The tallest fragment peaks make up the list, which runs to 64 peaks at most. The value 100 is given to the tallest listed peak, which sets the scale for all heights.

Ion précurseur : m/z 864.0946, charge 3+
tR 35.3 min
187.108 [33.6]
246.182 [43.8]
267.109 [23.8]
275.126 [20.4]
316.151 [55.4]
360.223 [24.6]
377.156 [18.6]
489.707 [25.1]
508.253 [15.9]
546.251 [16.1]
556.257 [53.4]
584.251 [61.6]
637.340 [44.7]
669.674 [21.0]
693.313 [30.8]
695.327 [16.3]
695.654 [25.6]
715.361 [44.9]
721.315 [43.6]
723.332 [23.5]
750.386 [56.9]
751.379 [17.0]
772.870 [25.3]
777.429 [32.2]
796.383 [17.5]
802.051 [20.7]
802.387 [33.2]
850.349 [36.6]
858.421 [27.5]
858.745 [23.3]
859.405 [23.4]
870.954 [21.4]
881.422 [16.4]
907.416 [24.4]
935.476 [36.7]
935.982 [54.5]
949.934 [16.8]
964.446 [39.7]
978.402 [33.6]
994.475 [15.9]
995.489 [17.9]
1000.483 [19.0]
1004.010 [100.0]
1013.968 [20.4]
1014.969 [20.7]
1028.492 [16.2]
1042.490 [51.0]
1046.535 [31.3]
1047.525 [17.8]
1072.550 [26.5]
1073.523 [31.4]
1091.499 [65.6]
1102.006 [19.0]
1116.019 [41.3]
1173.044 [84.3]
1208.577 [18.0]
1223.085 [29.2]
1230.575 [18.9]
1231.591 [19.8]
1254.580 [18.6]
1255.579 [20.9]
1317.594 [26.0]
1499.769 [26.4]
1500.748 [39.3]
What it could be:
1. SVEMHHEQLPEARPGDNVGFNVK - 0.99
Precursor mass error: +8.7 ppm | Share of listed intensity explained: 71% | Bond coverage: 16 of 22 | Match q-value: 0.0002
Identified fragments: y2 +VK (246.18), y3 +N (360.22), y7 (777.43), y10 +PGD (1046.54), y12^2+ +AR (637.34), y14 +PE (1499.77), y14^2+ (750.39), y16^2+ +QL (870.95), y17^2+ +E (935.48), y18^2+ +H (1004.01), y19^2+ +H (1072.55), y21^3+ +EM (802.05), b2 +SV (187.11), b3 +E (316.15), b5 +MH (584.25), b6 +H (721.32), b7 +E (850.35), b8 +Q (978.40), b8^2+ (489.71), b9 +L (1091.50), b9^2+ (546.25), b11 +PE (1317.59), b13^2+ +AR (772.87), b16^2+ +PGD (907.42), b17^2+ +N (964.45), b18^2+ +V (1013.97), b19^2+ +G (1042.49), b20^2+ +F (1116.02), b21^2+ +N (1173.04), y18-NH3^2+ (995.49), a5 (556.26), a6 (693.31), parent-NH3^3+ (858.42), HE internal (267.11), HH internal (275.13), HEQL internal (508.25), y21^3+ M+1 (802.39), y17^2+ M+1 (935.98)

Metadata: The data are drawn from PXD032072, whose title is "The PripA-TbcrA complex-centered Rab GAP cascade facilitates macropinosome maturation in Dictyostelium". In terms of species, the sample is from Dictyostelium discoideum. Proteins were subjected to digestion with trypsin. Fragment spectra were generated by HCD and measured on Q Exactive.